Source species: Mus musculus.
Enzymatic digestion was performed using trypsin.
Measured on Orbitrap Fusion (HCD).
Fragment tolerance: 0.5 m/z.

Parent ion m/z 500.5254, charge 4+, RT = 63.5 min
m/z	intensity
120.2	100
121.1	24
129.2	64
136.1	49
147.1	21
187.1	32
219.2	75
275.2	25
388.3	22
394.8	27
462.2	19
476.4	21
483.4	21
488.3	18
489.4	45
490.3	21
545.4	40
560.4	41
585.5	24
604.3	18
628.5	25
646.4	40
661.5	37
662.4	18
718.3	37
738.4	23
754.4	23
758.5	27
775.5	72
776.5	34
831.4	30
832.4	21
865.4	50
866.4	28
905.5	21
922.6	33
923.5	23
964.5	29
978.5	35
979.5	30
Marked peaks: 120.2 = Imm-F, 219.2 = a2, 775.5 = y7, 129.2 = y1-H2O, 136.1 = Imm-Y, 489.4 = y4, 560.4 = y5, 661.5 = y6, 776.5 = y7 isotope, 922.6 = y8, 964.5 = b8, 758.5 = y7-NH3, 275.2 = y2, 923.5 = y8 isotope, 388.3 = y3, 905.5 = y8-NH3, 147.1 = y1, 462.2 = y8++, 662.4 = y6 isotope
Likeliest peptide: VFGVHYFNIFNTATLKK (0.99)
Molecular formula: C97H143N23O23
Calculated mass: 1998.0727 Da
Mass error: -0.1 ppm
Backbone bonds with an ion: 9 of 16
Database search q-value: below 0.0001